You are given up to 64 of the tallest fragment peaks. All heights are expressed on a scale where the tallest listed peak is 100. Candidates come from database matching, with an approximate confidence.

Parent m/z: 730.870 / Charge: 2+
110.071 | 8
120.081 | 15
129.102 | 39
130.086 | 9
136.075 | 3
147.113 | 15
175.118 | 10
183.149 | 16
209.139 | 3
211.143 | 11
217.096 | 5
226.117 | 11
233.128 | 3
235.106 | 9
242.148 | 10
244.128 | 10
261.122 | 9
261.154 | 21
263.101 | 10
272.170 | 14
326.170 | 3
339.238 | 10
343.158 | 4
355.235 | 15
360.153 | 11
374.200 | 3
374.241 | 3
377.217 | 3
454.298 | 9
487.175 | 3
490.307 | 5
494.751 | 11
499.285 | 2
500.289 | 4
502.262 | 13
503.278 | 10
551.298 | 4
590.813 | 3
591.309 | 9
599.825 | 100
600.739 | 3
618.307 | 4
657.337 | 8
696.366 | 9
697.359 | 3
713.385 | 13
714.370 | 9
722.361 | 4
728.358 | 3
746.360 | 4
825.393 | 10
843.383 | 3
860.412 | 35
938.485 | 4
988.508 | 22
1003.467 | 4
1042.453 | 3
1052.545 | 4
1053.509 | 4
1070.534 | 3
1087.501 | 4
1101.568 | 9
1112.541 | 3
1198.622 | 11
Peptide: FDPLKNQDEINK [confident]
Monoisotopic mass: 1459.7307 Da
Matched intensity: 68%
Bond coverage: 11 of 11
Source protein: Protein TFG (TFG, Q92734)
Location: 168-179
Observed mass: 1459.725 Da
Order taken from the database: none
What each peak is:
* 147.113 = y1+
* 261.154 = y2+
* 374.241 = y3+
* 503.278 = y4+
* 618.307 = y5+
* 746.360 = y6+
* 860.412 = y7+
* 988.508 = y8+
* 494.751 = y8++
* 551.298 = y9++
* 1198.622 = y10+
* 599.825 = y10++
* 657.337 = y11++
* 263.101 = b2+
* 360.153 = b3+
* 1087.501 = b9+
* 129.102 = y1-H2O+
* 130.086 = y1-NH3+
* 244.128 = y2-NH3+
* 728.358 = y6-H2O+
* 843.383 = y7-NH3+
* 590.813 = y10-H2O++
* 591.309 = y10-NH3++
* 697.359 = b6-H2O+
* 235.106 = a2+
* 722.361 = parent-NH3++
* 183.149 = internal PL-CO
* 211.143 = internal PL
* 326.170 = internal DPL
* 339.238 = internal PLK
* 487.175 = internal NQDE
* 696.366 = internal PLKNQD
* 120.081 = immonium F

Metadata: Sample source (organism): Homo sapiens. Fragmentation was carried out by HCD.